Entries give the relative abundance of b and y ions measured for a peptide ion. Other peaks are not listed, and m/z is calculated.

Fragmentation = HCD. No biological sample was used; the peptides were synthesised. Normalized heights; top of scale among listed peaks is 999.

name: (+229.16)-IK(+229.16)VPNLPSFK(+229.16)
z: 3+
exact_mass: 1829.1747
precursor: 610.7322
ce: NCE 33
m_z: [343.254, 350.760, 354.218, 376.276, 400.294, 410.760, 448.820, 505.842, 516.308, 523.344, 562.384, 654.426, 700.512, 707.429, 727.960, 744.471, 799.581, 820.513, 934.556, 1010.676, 1031.609, 1123.760, 1130.677]
intensity: [50, 110, 200, 80, 470, 30, 10, 659, 30, 100, 999, 50, 30, 779, 10, 70, 70, 50, 10, 40, 120, 60, 10]
annotation: ["b1", "b2++", "y4++", "y1", "b3++", "y5++", "b4++", "b5++", "y7++", "y2", "b6++", "b8++", "b2", "y4", "b9++", "y9++", "b3", "y5", "y6", "b5", "y7", "b6", "y8"]

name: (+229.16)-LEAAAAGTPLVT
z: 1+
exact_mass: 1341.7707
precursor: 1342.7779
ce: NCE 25
m_z: [343.254, 429.271, 472.297, 530.318, 543.334, 614.371, 685.408, 729.414, 756.445, 813.467, 914.514, 1124.651, 1223.720]
intensity: [30, 60, 80, 10, 80, 180, 290, 10, 390, 180, 999, 120, 290]
annotation: ["b1", "y4", "b2", "y5", "b3", "b4", "b5", "y8", "b6", "b7", "b8", "b10", "b11"]

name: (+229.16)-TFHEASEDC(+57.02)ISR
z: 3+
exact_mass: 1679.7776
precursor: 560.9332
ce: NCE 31
m_z: [175.119, 262.151, 308.176, 331.218, 372.698, 408.216, 451.732, 478.286, 516.253, 535.266, 573.767, 615.345, 650.293, 744.388, 779.335, 866.367, 937.404, 1066.447]
intensity: [120, 80, 719, 20, 999, 649, 110, 490, 80, 270, 150, 340, 250, 30, 200, 629, 599, 200]
annotation: ["y1", "y2", "b3++", "b1", "b4++", "b5++", "b6++", "b2", "b7++", "y4", "b8++", "b3", "y5", "b4", "y6", "y7", "y8", "y9"]

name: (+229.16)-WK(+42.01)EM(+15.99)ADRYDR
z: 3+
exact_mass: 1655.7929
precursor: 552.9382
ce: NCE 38
m_z: [175.119, 290.146, 293.681, 305.159, 358.202, 362.672, 398.191, 416.250, 431.720, 453.209, 471.709, 586.355, 602.803, 609.310, 715.398, 741.848, 1048.497]
intensity: [999, 60, 80, 569, 60, 60, 130, 150, 40, 180, 40, 320, 10, 30, 320, 60, 10]
annotation: ["y1", "y2", "b2++", "y4++", "b3++", "y5++", "y6++", "b1", "b4++", "y3", "y7++", "b2", "b7++", "y4", "b3", "b9++", "b6"]

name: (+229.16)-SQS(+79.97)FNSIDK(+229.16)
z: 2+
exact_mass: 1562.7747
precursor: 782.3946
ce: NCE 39
m_z: [317.202, 376.276, 445.261, 491.303, 604.387, 691.419, 805.462, 952.530]
intensity: [350, 999, 210, 240, 100, 140, 100, 80]
annotation: ["b1", "y1", "b2", "y2", "y3", "y4", "y5", "y6"]

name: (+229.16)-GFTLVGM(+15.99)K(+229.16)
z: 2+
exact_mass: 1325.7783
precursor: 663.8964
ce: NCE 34
m_z: [287.192, 376.276, 434.260, 523.311, 535.308, 580.333, 648.392, 679.401, 747.460, 792.485, 804.482, 893.533, 951.517, 1040.601]
intensity: [413, 423, 500, 54, 608, 391, 999, 228, 782, 98, 250, 76, 54, 33]
annotation: ["b1", "y1", "b2", "y2", "b3", "y3", "b4", "y4", "b5", "y5", "b6", "y6", "b7", "y7"]

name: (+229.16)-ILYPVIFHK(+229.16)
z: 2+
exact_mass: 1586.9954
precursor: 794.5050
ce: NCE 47
m_z: [343.254, 376.276, 456.338, 513.335, 619.402, 660.403, 716.454, 773.487, 815.523, 928.607, 969.608]
intensity: [999, 440, 579, 260, 270, 130, 40, 40, 50, 10, 30]
annotation: ["b1", "y1", "b2", "y2", "b3", "y3", "b4", "y4", "b5", "b6", "y6"]

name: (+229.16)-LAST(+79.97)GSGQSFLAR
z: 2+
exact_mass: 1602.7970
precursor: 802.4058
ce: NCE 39
m_z: [175.119, 246.156, 343.254, 359.240, 414.291, 501.323, 506.309, 593.341, 721.399, 778.421, 865.453, 922.474]
intensity: [450, 90, 999, 50, 400, 110, 60, 60, 30, 70, 40, 250]
annotation: ["y1", "y2", "b1", "y3", "b2", "b3", "y4", "y5", "y6", "y7", "y8", "y9"]

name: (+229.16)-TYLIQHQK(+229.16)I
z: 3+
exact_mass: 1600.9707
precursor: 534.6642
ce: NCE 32
m_z: [331.218, 377.742, 441.772, 489.360, 493.287, 494.281, 498.314, 557.316, 607.365, 617.418, 720.449, 754.477, 848.508, 882.536]
intensity: [30, 689, 80, 899, 340, 310, 50, 390, 999, 929, 809, 579, 769, 100]
annotation: ["b1", "y4++", "y5++", "y2", "b6++", "b2", "y6++", "b7++", "b3", "y3", "b4", "y4", "b5", "y5"]

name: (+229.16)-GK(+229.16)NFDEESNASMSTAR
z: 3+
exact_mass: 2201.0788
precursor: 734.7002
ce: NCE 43
m_z: [175.119, 246.156, 287.192, 322.728, 347.204, 379.750, 434.236, 453.284, 510.798, 565.276, 575.319, 639.840, 644.450, 652.308, 683.356, 723.345, 740.378, 758.492, 775.896, 819.412, 837.388, 924.420, 1014.491, 1020.588, 1053.463, 1182.505, 1278.673, 1297.532, 1444.601, 1558.644]
intensity: [559, 100, 80, 60, 70, 120, 120, 90, 999, 100, 260, 290, 10, 170, 200, 130, 350, 20, 130, 90, 80, 160, 40, 30, 70, 160, 10, 40, 20, 10]
annotation: ["y1", "y2", "b1", "b2++", "y3", "b3++", "y4", "b4++", "b5++", "y5", "b6++", "b7++", "b2", "y6", "b8++", "y7", "b9++", "b3", "b10++", "b11++", "y8", "y9", "b15++", "b5", "y10", "y11", "b7", "y12", "y13", "y14"]

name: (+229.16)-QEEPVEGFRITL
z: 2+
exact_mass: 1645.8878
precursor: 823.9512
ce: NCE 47
m_z: [132.102, 233.150, 346.234, 358.229, 487.271, 502.335, 616.314, 645.340, 649.403, 651.338, 706.425, 713.367, 812.435, 835.467, 934.536, 941.478, 998.499, 1031.588, 1145.568, 1160.631, 1289.674]
intensity: [50, 140, 10, 869, 799, 50, 999, 10, 30, 50, 270, 220, 210, 30, 20, 100, 120, 210, 30, 40, 20]
annotation: ["y1", "y2", "y3", "b1", "b2", "y4", "b3", "y11++", "y5", "b9++", "y6", "b4", "b5", "y7", "y8", "b6", "b7", "y9", "b8", "y10", "y11"]

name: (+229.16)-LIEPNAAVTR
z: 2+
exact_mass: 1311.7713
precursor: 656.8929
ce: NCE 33
m_z: [175.119, 276.167, 343.254, 446.272, 456.338, 517.309, 585.381, 728.405, 796.477, 857.448, 867.514, 938.551, 970.532, 1037.619]
intensity: [410, 80, 779, 20, 450, 50, 799, 999, 140, 310, 150, 360, 669, 200]
annotation: ["y1", "y2", "b1", "y4", "b2", "y5", "b3", "y7", "b5", "y8", "b6", "b7", "y9", "b8"]

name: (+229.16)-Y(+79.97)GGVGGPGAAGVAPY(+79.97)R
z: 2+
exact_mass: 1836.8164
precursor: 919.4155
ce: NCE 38
m_z: [175.119, 418.149, 473.200, 515.201, 519.742, 530.221, 586.238, 587.243, 685.307, 686.311, 742.328, 743.333, 800.354, 813.365, 884.403, 897.407, 941.424, 954.428, 1025.465, 1038.477, 1095.498, 1096.503, 1152.520, 1153.524, 1251.588, 1252.593, 1308.610, 1323.630, 1365.631]
intensity: [509, 50, 519, 999, 20, 230, 799, 619, 170, 599, 500, 559, 679, 320, 180, 40, 120, 220, 310, 350, 200, 300, 430, 400, 100, 350, 80, 240, 200]
annotation: ["y1", "y2", "b1", "y3", "y10++", "b2", "y4", "b3", "y5", "b4", "y6", "b5", "b6", "y7", "y8", "b7", "y9", "b8", "b9", "y10", "y11", "b10", "y12", "b11", "y13", "b12", "y14", "b13", "y15"]

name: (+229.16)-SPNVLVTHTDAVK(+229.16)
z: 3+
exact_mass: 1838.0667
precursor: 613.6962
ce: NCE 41
m_z: [317.202, 376.276, 450.261, 475.344, 528.298, 539.316, 546.381, 589.840, 627.366, 647.354, 661.408, 682.872, 740.450, 762.456, 839.519, 899.515, 940.567, 1000.562, 1099.631]
intensity: [260, 490, 60, 210, 619, 20, 470, 10, 999, 60, 350, 20, 709, 470, 280, 100, 140, 80, 30]
annotation: ["b1", "y1", "y6++", "y2", "b3", "b8++", "y3", "b9++", "b4", "b10++", "y4", "b11++", "b5", "y5", "b6", "y6", "b7", "y7", "y8"]